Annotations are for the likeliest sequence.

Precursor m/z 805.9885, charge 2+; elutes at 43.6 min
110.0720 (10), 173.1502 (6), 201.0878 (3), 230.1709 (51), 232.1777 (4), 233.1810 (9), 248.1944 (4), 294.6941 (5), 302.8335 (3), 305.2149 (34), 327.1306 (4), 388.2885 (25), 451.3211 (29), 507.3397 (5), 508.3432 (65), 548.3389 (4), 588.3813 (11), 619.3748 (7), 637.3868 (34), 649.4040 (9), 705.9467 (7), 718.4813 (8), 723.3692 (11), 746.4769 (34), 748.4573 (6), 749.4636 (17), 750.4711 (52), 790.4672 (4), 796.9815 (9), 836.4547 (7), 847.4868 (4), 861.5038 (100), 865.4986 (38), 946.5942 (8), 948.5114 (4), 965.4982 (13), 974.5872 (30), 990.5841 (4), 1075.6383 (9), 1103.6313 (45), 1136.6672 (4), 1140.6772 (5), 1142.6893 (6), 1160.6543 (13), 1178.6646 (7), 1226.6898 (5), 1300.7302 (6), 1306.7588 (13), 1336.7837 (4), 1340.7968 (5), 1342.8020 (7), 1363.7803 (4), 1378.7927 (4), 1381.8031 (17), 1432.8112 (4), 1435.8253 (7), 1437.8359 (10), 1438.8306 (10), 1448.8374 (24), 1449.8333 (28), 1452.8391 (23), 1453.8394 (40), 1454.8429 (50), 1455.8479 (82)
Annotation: 451.32 (y(1) +K(+304.21)), 508.34 (y(2) +G), 637.39 (y(3) +E), 750.47 (y(4) +L), 865.50 (y(5) +D), 649.40 (y(6)^2+ +K(+304.21)), 705.95 (y(7)^2+ +L), 749.46 (y(8)^2+ +S), 201.09 (b(2) +(+42.01)-AS), 746.48 (b(4) +LK(+304.21)), 861.50 (b(5) +D), 974.59 (b(6) +L), 1103.63 (b(7) +E), 1160.65 (b(8) +G), 619.37 (y(3)-18), 847.49 (y(5)-18), 718.48 (a(4)), 946.59 (a(6)), 1075.64 (a(7)), 796.98 (precursor-18^2+), 548.34 (internal K(+304.21)D), 748.46 (internal SLK(+304.21)D), 790.47 (internal K(+304.21)DLE), 305.21 (intact tag)
Plausible peptides:
1. (+42.01)-ASLK(+304.21)DLEGK(+304.21) (prob. 0.99)
Mods: acetylation on the N-terminus, a TMTpro tag on K4 and a TMTpro tag on K9
Molecular formula: C59[13C]14H125N13[15N]4O22
Cleavages seen: 8 of 8
Source protein: Fatty acid-binding protein 5 (Fabp5, Q05816)
Position in protein: 2-10

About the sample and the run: Species: Mus musculus. The digest was prepared with trypsin. MS instrument: Q Exactive HF | fragmentation: HCD.